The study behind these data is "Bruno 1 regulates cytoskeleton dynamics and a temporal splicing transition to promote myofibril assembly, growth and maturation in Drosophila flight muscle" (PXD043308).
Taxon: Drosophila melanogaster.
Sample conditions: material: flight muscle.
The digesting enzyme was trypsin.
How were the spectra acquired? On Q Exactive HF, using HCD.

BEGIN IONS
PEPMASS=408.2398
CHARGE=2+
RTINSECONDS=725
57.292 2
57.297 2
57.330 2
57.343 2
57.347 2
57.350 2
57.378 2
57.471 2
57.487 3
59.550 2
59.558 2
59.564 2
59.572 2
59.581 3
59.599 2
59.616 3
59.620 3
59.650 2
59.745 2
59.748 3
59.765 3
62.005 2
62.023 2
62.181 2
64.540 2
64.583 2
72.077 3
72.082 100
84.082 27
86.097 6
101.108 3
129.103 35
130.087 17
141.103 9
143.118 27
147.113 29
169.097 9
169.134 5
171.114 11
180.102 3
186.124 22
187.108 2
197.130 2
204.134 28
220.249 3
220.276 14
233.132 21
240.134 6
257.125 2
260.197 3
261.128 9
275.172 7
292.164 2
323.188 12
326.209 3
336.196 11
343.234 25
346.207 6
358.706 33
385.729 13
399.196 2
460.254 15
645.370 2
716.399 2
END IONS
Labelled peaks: immonium V at 72.082 | immonium K-NH3 at 84.082 | immonium K at 101.108 | y1-H2O at 129.103 | y1-NH3 at 130.087 | a2 at 143.118 | y1 at 147.113 | b2 at 171.114 | y2-H2O at 186.124 | y2-NH3 at 187.108 | y2 at 204.134 | internal NAA at 257.125 | y3 at 275.172 | y6²⁺ at 323.188 | y4 at 346.207 | y7²⁺ at 358.706 | y5 at 460.254 | y6 at 645.370 | y7 at 716.399
ID: VAK(+57.02)NAAGK, 0.90
Calculated monoisotopic mass: 814.4661 Da
Precursor error: -1.3 ppm
Bonds covered: 7 of 7
Neutral mass: 814.465 Da
Order taken from the database: none